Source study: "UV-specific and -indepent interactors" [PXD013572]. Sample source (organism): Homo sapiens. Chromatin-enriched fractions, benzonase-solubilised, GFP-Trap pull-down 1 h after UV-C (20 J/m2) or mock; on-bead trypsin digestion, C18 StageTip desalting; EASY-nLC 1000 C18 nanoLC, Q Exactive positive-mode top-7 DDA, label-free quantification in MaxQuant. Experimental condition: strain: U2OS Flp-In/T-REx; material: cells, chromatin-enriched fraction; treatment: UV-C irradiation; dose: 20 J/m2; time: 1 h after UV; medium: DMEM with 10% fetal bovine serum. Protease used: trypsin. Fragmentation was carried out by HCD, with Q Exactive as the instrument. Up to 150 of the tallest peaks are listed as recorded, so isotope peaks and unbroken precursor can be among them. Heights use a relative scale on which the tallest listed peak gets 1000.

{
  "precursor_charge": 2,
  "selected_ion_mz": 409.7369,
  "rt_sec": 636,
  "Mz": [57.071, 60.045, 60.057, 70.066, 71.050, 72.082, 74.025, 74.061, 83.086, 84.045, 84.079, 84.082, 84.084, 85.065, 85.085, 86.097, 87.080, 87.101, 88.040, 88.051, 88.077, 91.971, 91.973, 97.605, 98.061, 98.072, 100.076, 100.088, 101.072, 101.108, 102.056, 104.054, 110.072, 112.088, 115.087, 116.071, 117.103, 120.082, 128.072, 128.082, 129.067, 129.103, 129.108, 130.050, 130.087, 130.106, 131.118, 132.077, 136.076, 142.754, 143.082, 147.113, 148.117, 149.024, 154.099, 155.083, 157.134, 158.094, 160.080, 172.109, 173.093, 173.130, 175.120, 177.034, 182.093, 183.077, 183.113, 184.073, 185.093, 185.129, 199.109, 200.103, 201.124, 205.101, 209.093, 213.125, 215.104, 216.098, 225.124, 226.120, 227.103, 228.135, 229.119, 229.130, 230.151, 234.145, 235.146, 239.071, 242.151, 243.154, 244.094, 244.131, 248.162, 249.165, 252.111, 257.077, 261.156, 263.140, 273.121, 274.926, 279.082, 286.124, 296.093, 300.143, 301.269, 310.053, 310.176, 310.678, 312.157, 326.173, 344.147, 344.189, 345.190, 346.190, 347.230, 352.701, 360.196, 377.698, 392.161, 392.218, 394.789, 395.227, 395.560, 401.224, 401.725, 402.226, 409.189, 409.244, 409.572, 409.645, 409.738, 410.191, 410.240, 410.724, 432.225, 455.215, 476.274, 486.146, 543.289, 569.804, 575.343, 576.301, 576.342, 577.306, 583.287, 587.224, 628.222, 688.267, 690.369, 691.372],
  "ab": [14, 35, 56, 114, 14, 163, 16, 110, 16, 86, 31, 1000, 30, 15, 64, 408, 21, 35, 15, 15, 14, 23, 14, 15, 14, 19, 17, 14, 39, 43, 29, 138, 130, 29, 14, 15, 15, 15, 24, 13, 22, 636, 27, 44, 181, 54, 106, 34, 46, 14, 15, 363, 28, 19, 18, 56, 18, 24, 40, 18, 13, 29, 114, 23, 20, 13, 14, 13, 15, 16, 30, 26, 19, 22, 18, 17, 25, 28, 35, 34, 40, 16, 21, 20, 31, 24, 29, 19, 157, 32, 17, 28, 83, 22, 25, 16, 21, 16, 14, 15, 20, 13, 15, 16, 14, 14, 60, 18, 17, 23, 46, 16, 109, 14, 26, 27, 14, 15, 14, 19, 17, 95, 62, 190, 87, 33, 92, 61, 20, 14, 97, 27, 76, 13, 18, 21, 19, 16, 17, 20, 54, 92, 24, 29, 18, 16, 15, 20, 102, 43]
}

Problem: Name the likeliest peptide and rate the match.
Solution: KDVEVTK (confidence 0.99)

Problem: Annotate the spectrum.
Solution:
y1: 147.11
y2: 248.16
y3: 347.23
y4: 476.27
y5: 575.34
y6: 690.37
b2: 244.13
y1-H2O: 129.10
y1-NH3: 130.09
y2-H2O: 230.15
b2-H2O: 226.12
b2-NH3: 227.10
b3-NH3: 326.17
b4-NH3: 455.22
a1: 101.11
parent-NH3 2+: 401.22
parent 2+: 409.74
DVE internal: 344.15
imm(V): 72.08
imm(T): 74.06
imm(E-H2O): 84.05
imm(K-NH3): 84.08
imm(D): 88.04
imm(E): 102.06
imm(K-NH3) isotope: 85.09
y1 isotope: 148.12
y2 isotope: 249.17
parent-NH3 2+ isotope: 401.73
parent-NH3 2+ 2nd isotope: 402.23
parent 2+ isotope: 410.24
y5 isotope: 576.34
y6 isotope: 691.37

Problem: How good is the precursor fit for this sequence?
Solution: Computed m/z 409.7345, giving +5.8 ppm error.

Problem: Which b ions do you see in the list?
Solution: b2.